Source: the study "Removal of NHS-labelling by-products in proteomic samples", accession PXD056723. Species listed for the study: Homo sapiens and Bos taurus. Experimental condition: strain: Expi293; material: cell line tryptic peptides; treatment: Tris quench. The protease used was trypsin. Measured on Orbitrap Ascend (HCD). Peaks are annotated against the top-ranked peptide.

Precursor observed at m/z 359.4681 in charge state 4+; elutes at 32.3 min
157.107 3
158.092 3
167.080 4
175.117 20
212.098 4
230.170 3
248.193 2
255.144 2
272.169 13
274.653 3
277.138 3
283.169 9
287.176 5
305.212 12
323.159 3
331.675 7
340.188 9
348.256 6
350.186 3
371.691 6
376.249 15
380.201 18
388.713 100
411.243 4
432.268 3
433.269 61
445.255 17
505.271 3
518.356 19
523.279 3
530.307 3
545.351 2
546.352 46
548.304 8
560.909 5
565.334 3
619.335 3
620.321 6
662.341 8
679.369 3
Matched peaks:
175.117 → y1
272.169 → y2
283.169 → y4^2
679.369 → y5
340.188 → y5^2
388.713 → y6^2
445.255 → y7^2
530.307 → y9^2
376.249 → b1
433.269 → b2
546.352 → b3
157.107 → y1-H2O
158.092 → y1-NH3
255.144 → y2-NH3
411.243 → y3-NH3
548.304 → y4-NH3
274.653 → y4-NH3^2
662.341 → y5-NH3
331.675 → y5-NH3^2
380.201 → y6-NH3^2
348.256 → a1
518.356 → a3
305.212 → whole tag
Best hit: (tmtpro)-AGLLPNHRPR, high, 99%
Formula: C57[13C]7H108N20[15N]2O15 | Matched intensity: 86% | Bonds covered: 8 of 9 | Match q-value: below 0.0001 | Order not fixed by the main ion series: H7-R8